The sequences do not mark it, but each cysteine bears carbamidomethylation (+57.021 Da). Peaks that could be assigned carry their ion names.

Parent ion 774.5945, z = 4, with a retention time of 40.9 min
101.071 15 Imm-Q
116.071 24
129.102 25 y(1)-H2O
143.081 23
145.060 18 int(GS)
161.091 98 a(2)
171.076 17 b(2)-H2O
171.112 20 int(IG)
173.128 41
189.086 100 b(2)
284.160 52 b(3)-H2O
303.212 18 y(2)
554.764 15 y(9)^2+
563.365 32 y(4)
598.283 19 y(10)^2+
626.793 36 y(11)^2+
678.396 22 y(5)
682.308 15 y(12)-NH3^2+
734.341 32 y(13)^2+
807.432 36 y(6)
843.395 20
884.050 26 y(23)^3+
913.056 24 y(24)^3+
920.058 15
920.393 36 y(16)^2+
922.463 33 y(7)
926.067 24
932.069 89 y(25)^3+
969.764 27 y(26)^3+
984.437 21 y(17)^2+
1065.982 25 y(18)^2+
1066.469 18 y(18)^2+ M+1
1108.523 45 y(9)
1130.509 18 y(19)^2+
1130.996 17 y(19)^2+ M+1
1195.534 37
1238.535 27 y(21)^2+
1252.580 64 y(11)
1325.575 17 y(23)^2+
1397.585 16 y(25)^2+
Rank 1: TSIGSSSSEEYKQEDSQGSGEDEDFIRK [99%]
Modified residues: none | Calculated mass: 3094.3487 Da | Backbone bonds with an ion: 18 of 27 | Precursor neutral mass: 3094.349 Da

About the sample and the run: The study's record names Mus musculus and Rattus norvegicus. Protease for the digest: trypsin.